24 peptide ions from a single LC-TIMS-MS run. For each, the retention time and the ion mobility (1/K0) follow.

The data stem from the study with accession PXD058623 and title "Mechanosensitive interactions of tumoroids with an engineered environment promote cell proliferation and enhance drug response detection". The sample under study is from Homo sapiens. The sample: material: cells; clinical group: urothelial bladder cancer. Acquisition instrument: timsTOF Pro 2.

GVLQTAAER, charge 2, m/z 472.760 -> 1/K0 0.793, RT 12.6 min
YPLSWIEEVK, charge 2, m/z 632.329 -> 1/K0 0.907, RT 35.7 min
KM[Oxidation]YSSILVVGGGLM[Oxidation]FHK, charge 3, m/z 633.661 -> 1/K0 0.892, RT 34.1 min
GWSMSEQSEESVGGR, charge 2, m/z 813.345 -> 1/K0 0.978, RT 19.1 min
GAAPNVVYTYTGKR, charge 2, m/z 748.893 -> 1/K0 0.997, RT 17.6 min
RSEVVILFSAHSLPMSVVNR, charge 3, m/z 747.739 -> 1/K0 0.986, RT 34.8 min
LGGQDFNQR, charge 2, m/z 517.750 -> 1/K0 0.804, RT 11.0 min
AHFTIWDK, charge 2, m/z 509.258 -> 1/K0 0.796, RT 22.0 min
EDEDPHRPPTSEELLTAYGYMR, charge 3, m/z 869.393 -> 1/K0 0.939, RT 31.2 min
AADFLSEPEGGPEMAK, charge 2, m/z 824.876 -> 1/K0 1.010, RT 26.8 min
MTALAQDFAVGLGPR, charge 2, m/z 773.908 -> 1/K0 1.001, RT 35.1 min
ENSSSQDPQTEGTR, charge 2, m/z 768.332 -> 1/K0 0.945, RT 5.1 min
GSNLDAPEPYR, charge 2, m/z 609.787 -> 1/K0 0.870, RT 15.2 min
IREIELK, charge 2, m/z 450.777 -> 1/K0 0.800, RT 13.4 min
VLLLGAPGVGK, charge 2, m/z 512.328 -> 1/K0 0.840, RT 29.8 min
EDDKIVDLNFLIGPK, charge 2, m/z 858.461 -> 1/K0 1.069, RT 37.7 min
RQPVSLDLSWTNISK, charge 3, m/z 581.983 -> 1/K0 0.861, RT 32.3 min
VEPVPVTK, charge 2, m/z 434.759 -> 1/K0 0.778, RT 11.7 min
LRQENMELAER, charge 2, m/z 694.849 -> 1/K0 0.945, RT 12.3 min
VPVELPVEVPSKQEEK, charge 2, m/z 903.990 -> 1/K0 1.109, RT 25.9 min
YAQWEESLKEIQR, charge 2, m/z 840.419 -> 1/K0 1.055, RT 28.1 min
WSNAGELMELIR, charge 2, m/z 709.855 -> 1/K0 0.943, RT 38.8 min
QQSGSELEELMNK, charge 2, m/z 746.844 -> 1/K0 0.977, RT 27.9 min
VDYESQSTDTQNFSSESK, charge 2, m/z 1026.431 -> 1/K0 1.109, RT 14.4 min